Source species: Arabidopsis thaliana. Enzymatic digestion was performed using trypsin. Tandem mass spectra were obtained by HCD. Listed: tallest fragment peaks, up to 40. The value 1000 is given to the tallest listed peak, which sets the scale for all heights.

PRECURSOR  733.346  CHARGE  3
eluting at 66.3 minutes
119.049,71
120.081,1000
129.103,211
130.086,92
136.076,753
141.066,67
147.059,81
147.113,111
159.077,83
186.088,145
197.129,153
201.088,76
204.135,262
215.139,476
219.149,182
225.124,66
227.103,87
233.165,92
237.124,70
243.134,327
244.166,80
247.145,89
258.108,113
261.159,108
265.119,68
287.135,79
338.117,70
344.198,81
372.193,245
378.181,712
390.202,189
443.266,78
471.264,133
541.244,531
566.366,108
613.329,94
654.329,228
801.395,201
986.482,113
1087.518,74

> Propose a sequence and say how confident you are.
1. ELFVAAEGMYTGQFLYC[Propionamide]GK (fairly high, 90%)

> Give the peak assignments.
120.081,imm. F
129.103,y1-H2O
130.086,y1-NH3
136.076,imm. Y
141.066,int. TG-H2O
147.113,y1
159.077,int. TG
186.088,int. GQ
201.088,int. AE
204.135,y2
215.139,a2
219.149,int. FV-CO
225.124,b2-H2O
233.165,int. LF-CO
237.124,int. YT-CO
243.134,b2
247.145,int. FV
258.108,int. AEG
261.159,int. LF
265.119,int. YT
287.135,int. TGQ
338.117,int. YC[Propionamide]
372.193,b3-H2O
378.181,y3
390.202,b3
471.264,b4-H2O
541.244,y4
613.329,b6-H2O
654.329,y5
801.395,y6
986.482,y8
1087.518,y9

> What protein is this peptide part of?
Large ribosomal subunit protein uL2z (RPL8A, P46286), residues 74 to 92 (not unique: other genes encoding it, 1).